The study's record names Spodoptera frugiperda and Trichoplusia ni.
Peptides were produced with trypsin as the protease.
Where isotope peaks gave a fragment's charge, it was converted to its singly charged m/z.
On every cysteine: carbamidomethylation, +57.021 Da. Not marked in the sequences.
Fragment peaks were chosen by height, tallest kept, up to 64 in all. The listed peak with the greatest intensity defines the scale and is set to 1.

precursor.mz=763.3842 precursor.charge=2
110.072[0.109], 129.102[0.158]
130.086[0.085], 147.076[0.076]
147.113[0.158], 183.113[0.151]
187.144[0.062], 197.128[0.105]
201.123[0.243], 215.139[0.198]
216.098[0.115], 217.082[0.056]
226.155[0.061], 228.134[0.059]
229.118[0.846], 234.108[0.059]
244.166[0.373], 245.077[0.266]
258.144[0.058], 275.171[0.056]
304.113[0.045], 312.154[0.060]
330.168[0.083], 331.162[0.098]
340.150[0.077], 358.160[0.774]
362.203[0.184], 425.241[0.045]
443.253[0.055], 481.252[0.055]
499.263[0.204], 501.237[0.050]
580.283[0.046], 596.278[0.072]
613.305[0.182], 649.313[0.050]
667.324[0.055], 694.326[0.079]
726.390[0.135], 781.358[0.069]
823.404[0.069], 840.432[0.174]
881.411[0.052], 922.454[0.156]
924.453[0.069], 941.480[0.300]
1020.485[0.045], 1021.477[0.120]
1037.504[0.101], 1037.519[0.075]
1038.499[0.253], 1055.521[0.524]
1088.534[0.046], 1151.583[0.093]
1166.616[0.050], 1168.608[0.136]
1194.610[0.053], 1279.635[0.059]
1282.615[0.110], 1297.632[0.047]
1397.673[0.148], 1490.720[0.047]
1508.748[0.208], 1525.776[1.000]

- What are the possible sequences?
  LDEINTNLNHSQK
How sure: 99%

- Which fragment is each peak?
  {"imm(H)": 110.072, "y1-H2O": 129.102, "y1-NH3": 130.086, "y1": 147.113, "a2": 201.123, "internal NT": 216.098, "internal DE-CO": 217.082, "internal IN": 228.134, "b2": 229.118, "internal DE": 245.077, "y2-NH3": 258.144, "y2": 275.171, "a3": 330.168, "b3-H2O": 340.150, "b3": 358.160, "y3": 362.203, "y4-H2O": 481.252, "y4": 499.263, "y5-NH3": 596.278, "y5": 613.305, "y6": 726.390, "y7-NH3": 823.404, "y7": 840.432, "y8-NH3": 924.453, "y8": 941.480, "y9-H2O": 1037.519, "y9-NH3": 1038.499, "y9": 1055.521, "y10-NH3": 1151.583, "y10": 1168.608, "y11-H2O": 1279.635}

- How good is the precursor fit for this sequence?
  Calculation gives m/z 763.3839, hence an error of +0.4 ppm.